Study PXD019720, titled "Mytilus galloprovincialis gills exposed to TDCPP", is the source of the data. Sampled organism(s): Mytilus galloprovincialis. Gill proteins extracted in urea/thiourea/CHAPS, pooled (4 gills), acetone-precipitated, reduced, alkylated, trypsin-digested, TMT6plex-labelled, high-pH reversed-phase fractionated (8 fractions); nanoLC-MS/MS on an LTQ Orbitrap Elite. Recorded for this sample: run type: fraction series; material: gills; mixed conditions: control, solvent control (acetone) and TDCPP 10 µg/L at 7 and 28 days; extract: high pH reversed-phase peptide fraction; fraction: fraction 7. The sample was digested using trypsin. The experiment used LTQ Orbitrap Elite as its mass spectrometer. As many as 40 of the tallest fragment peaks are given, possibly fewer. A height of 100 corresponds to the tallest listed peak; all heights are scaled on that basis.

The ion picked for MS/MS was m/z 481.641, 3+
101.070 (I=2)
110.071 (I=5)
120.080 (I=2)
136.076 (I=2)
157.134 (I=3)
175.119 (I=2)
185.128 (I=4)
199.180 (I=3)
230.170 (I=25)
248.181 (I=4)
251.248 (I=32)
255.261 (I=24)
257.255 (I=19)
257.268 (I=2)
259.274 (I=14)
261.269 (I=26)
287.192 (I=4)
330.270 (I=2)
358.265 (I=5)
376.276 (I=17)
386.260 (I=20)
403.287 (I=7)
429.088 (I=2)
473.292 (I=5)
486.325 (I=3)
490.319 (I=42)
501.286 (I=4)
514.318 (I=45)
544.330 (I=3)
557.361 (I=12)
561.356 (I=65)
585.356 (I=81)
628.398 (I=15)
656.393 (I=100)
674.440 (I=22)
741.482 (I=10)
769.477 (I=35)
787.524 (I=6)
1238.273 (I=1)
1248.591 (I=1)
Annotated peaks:
y1: 376.28
y2: 490.32
y3: 561.36
y4: 674.44
y5: 787.52
b1: 287.19
b2: 386.26
b3: 514.32
b4: 585.36
b5: 656.39
b6: 769.48
y2-NH3: 473.29
y3-NH3: 544.33
a2: 358.27
a3: 486.33
a4: 557.36
a5: 628.40
a6: 741.48
int. AL-CO: 157.13
int. AL: 185.13
imm Q: 101.07
tag ion: 230.17
ID: (+229.16)-GVQAALLANK(+229.16)
How sure: 99%
Mods: a TMT 6/10/11-plex tag on the N-terminus and a TMT 6/10/11-plex tag on K10 | Chemical formula: C59[13C]8H117N15[15N]2O17 | Monoisotopic mass: 1441.9022 Da | Intensity explained: 78% | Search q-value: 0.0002 | Observed mass: 1441.901 Da | Order taken from the database: none